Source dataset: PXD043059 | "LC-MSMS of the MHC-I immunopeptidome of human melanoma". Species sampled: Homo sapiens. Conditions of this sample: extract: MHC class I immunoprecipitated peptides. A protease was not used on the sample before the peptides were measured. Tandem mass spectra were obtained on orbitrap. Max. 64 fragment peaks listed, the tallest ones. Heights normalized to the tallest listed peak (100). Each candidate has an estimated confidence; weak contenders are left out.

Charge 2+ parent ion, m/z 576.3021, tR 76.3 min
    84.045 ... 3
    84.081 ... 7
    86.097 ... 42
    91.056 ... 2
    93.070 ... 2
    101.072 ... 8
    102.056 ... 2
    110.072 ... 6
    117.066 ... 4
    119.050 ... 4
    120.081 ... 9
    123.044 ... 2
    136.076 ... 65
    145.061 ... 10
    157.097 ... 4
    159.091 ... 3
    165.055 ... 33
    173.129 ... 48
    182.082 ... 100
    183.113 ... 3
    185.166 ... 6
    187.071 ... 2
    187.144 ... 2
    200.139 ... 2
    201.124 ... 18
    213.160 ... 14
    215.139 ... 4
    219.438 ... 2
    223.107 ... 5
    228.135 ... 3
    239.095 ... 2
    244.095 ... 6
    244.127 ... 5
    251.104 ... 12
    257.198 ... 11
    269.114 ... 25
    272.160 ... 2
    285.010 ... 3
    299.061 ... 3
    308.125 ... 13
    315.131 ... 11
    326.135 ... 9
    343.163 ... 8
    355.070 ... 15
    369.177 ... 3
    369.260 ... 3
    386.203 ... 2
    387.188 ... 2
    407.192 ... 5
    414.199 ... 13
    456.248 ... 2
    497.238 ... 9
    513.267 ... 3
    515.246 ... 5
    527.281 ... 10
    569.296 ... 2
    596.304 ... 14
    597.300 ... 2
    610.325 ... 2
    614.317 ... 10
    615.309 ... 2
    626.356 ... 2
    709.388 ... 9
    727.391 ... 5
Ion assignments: y1 182.082, y2 269.114, y3 326.135, b2 201.124, b3 272.160, b4 387.188, b5 515.246, b6 614.317, y2-H2O 251.104, y3-H2O 308.125, y4-H2O 407.192, b2-H2O 183.113, b4-H2O 369.177, b5-H2O 497.238, b6-H2O 596.304, b7-H2O 709.388, a2 173.129, internal GS-CO 117.066, internal GS 145.061, internal VG 157.097, internal VL-CO 185.166, internal AD 187.071, internal QV-CO 200.139, internal VL 213.160, internal QV 228.135, internal DQ 244.095, internal VGS 244.127, internal ADQ 315.131, internal DQV 343.163, internal VADQ 414.199, internal DQVL 456.248, immonium Q-NH3 84.045, immonium L/I 86.097, immonium Q 101.072, immonium Y 136.076
Peptide candidates:
1. TVADQVLVGSY (confident, 99%)
Modifications: none
Elemental formula: C51H82N12O18
Calculated monoisotopic mass: 1150.5870 Da
Bond coverage: 8 of 10
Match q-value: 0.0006
Source protein: Eukaryotic translation initiation factor 6 (EIF6, P56537)
Protein positions: 141-151
Organism: Homo sapiens
Order not fixed by the main ion series: T1-V2, L7-V8